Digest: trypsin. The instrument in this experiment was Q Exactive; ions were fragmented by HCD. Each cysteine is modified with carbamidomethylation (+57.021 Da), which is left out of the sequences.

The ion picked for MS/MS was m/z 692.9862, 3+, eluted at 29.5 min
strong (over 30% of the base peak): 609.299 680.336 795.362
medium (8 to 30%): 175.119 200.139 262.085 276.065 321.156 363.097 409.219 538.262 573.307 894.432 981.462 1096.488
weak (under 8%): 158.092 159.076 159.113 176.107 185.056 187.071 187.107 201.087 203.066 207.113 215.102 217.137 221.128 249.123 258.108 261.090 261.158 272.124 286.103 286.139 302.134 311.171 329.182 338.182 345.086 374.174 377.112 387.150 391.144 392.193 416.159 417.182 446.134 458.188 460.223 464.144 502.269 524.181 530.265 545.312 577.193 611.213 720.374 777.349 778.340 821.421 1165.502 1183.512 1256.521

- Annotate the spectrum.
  {"y1": 175.12, "y2": 338.18, "y3": 409.22, "y4": 538.26, "y5": 609.30, "y6": 680.34, "y7": 795.36, "y8": 894.43, "y11": 1256.52, "b2": 200.14, "b3": 329.18, "b4": 460.22, "b5": 573.31, "b6": 720.37, "b7": 821.42, "b8": 981.46, "b9": 1096.49, "b10": 1183.51, "y1-NH3": 158.09, "y2-NH3": 321.16, "y3-NH3": 392.19, "y7-H2O": 777.35, "y7-NH3": 778.34, "b3-H2O": 311.17, "b10-H2O": 1165.50, "a5": 545.31, "internal DA-CO": 159.08, "internal SV-CO": 159.11, "internal DS-H2O": 185.06, "internal DA": 187.07, "internal SV": 187.11, "internal AE": 201.09, "internal DS": 203.07, "internal VD": 215.10, "internal FT-CO": 221.13, "internal FT": 249.12, "internal DAA": 258.11, "internal EM": 261.09, "internal IF": 261.16, "internal TC": 262.09, "internal AAE": 272.12, "internal CD": 276.07, "internal VDA": 286.14, "internal DSV": 302.13, "internal CDS-H2O": 345.09, "internal CDS": 363.10, "internal EMI": 374.17, "internal TCD": 377.11, "internal DAAE": 387.15, "internal TCDS": 464.14, "internal KEMI": 502.27, "internal FTCD": 524.18}

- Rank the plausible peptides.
  AKEMIFTCDSVDAAEAYR
Match confidence: 0.99

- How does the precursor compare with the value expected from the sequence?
  m/z calculated: 692.9837. Resulting error: +3.6 ppm.